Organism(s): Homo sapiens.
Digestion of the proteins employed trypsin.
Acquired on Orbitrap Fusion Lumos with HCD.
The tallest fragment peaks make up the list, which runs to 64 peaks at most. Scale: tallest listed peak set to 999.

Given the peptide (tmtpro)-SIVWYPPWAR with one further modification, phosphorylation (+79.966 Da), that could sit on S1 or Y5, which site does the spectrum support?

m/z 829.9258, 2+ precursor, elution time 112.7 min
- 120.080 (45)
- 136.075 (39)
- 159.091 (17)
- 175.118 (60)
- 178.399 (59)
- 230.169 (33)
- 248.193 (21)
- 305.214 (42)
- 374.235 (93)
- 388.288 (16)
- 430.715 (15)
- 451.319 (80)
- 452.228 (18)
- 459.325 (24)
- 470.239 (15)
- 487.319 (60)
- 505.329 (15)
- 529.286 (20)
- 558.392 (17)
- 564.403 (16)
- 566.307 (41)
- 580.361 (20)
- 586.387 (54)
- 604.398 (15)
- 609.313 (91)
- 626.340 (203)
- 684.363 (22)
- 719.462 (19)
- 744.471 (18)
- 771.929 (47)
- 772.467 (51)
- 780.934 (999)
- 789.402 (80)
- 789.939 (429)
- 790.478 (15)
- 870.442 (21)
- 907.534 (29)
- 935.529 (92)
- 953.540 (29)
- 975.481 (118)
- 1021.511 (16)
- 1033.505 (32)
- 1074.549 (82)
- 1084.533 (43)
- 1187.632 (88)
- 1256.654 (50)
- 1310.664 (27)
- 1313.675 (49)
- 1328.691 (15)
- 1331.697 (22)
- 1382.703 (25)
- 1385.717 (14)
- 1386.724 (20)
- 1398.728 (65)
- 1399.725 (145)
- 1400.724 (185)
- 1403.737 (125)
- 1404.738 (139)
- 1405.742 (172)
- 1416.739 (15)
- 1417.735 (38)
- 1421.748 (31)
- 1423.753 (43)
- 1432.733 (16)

Site: S1. Peptide: (tmtpro)-S(ph)IVWYPPWAR. When tested against y7+ at 975.481, y8+ at 1074.549 and y9+ at 1187.632, the placement at S1 holds and the placement at Y5 does not.

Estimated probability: 0.99
Peak assignments: [(136.075, "immonium Y"), (159.091, "immonium W"), (175.118, "y1+"), (305.214, "cleaved tag"), (452.228, "int PPWA"), (487.319, "b2-H3PO4+"), (529.286, "y4+"), (586.387, "b3-H3PO4+"), (609.313, "y5-NH3+"), (626.340, "y5+"), (684.363, "b3+"), (772.467, "b4-H3PO4+"), (780.934, "parent-H3PO4++"), (789.402, "y6+"), (870.442, "b4+"), (935.529, "b5-H3PO4+"), (975.481, "y7+"), (1033.505, "b5+"), (1074.549, "y8+"), (1187.632, "y9+")]